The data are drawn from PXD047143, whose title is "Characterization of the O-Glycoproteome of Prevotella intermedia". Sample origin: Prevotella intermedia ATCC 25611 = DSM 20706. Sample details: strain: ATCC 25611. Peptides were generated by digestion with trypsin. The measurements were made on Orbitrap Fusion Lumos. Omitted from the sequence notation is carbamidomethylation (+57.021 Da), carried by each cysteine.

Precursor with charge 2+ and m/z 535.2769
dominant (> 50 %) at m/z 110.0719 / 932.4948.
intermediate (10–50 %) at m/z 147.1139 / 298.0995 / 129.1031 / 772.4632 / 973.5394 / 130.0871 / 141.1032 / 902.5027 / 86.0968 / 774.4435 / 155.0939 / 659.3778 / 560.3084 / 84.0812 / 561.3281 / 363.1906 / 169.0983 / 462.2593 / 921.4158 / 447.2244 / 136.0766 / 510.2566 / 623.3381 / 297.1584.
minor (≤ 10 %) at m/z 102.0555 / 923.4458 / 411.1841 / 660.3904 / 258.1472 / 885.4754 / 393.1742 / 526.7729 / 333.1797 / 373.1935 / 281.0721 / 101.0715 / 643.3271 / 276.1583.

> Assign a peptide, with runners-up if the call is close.
HCIVLNGEK
Reliability: 0.99

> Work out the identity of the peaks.
84.0812  imm. K-NH3
86.0968  imm. L/I
102.0555  imm. E
110.0719  imm. H
129.1031  y1-H2O
130.0871  y1-NH3
147.1139  y1
258.1472  y2-H2O
276.1583  y2
298.0995  b2
333.1797  y3
373.1935  int(CIV)
393.1742  b3-H2O
411.1841  b3
447.2244  y4
510.2566  b4
526.7729  prec-NH3²⁺
560.3084  y5
623.3381  b5
659.3778  y6
772.4632  y7
923.4458  b8
932.4948  y8

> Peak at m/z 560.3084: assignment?
m/z 560.3084: y5, the last 5 residues (LNGEK), charge 1+.

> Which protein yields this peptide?
Peptidase (CTM62_11210, A0A2D3L9R7), residues 547 to 555 (other genes whose proteins hold it: 2).

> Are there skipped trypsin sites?
Zero.

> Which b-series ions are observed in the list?
b2, b3, b4, b5 and b8.